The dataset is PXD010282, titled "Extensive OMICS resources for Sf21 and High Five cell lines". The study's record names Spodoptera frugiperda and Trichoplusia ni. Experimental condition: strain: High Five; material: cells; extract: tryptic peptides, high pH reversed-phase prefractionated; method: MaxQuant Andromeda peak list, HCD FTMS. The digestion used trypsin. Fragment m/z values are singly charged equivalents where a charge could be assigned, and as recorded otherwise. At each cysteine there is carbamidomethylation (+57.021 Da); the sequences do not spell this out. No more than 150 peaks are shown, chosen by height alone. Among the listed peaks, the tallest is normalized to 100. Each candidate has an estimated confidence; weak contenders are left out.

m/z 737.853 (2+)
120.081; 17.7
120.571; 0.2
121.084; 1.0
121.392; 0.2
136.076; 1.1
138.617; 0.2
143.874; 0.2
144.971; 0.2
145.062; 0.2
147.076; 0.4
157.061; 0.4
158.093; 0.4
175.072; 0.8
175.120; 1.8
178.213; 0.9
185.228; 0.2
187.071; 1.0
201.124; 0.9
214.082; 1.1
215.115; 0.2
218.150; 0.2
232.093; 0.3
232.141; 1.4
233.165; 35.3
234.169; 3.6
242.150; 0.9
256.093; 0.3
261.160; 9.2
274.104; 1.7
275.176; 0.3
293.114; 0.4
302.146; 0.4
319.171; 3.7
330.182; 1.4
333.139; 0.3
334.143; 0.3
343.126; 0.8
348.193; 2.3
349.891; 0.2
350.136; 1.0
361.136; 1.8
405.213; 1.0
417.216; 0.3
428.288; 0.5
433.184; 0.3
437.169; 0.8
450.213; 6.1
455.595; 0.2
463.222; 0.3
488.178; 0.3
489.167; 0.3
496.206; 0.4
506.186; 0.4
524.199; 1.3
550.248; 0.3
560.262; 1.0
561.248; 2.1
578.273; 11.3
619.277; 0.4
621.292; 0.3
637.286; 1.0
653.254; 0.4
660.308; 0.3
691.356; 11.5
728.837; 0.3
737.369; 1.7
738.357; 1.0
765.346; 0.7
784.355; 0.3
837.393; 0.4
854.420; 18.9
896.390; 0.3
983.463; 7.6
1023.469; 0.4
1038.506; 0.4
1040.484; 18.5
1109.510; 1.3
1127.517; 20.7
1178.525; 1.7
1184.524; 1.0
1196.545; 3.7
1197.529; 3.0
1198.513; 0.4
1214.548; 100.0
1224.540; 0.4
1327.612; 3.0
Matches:
#1 FISSGEYIQMSGR, very strong
Matched intensity: 93% | Backbone bonds with an ion: 11 of 12 | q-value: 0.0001 | Observed mass: 1473.691 Da | Residues the ladder does not order: F1-I2
Assigned peaks: immonium F = 120.081, immonium F isotope = 121.084, immonium Y = 136.076, int SG = 145.062, int SS-28 = 147.076, int SS-18 = 157.061, y1-17 = 158.093, int SS = 175.072, y1 = 175.120, int GE = 187.071, int IS = 201.124, int SSG-18 = 214.082, y2-17 = 215.115, int SSG = 232.093, y2 = 232.141, a2 = 233.165, a2 isotope = 234.169, int IQ = 242.150, int SGE-18 = 256.093, b2 = 261.160, int SGE = 274.104, int EY = 293.114, y3-17 = 302.146, y3 = 319.171, b3-18 = 330.182, b3 = 348.193, int GEY = 350.136, int SSGE = 361.136, int YIQ = 405.213, b4-18 = 417.216, y4-17 = 433.184, int SGEY = 437.169, y4 = 450.213, int GEYI = 463.222, y5-18 = 560.262, y5-17 = 561.248, y5 = 578.273, b6 = 621.292, y6 = 691.356, b7 = 784.355, y7-17 = 837.393, y7 = 854.420, y8 = 983.463, y9 = 1040.484, y10-18 = 1109.510, y10 = 1127.517, y11-18 = 1196.545, y11-17 = 1197.529, y11 = 1214.548